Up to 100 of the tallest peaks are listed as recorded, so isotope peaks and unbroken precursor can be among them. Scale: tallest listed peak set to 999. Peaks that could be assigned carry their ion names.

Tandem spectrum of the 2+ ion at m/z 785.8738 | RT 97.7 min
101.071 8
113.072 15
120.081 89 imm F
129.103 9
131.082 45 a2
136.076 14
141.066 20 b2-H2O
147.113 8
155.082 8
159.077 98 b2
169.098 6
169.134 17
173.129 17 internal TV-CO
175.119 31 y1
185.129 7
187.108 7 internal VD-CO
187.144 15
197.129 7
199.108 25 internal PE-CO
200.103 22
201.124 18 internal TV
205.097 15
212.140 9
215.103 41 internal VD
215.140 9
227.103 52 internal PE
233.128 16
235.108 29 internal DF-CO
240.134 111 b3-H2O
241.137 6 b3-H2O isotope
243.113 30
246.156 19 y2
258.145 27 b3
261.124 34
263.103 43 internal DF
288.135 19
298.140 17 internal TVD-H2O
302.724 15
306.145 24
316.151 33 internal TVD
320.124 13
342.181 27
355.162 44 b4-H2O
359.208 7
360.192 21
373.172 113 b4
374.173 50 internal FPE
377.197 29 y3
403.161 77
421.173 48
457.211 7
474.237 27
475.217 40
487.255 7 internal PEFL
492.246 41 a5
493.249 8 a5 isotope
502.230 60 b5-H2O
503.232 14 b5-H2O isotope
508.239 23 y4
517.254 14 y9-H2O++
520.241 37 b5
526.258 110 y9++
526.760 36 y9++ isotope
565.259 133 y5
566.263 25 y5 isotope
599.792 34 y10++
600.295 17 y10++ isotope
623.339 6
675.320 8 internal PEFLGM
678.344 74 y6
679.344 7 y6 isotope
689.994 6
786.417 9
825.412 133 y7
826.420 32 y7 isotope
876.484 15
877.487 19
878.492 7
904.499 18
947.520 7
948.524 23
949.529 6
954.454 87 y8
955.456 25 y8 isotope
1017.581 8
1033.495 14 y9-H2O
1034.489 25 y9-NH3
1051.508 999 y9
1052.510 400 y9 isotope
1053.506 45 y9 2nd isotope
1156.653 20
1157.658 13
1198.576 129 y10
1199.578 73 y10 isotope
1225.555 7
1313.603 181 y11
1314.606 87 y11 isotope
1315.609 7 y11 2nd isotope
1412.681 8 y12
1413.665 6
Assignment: GTVDFPEFLGMMAR, confident, 99%
Intensity explained: 84%; Bond coverage: 12 of 13; Protein: Calmodulin-like protein 3 (CALML3, P27482); Residues: 62-75; Species: Homo sapiens; Neutral mass: 1569.733 Da

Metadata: Sample from Homo sapiens. Experimental condition: material: saliva; clinical group: healthy; fraction: 7. Fragmentation: HCD.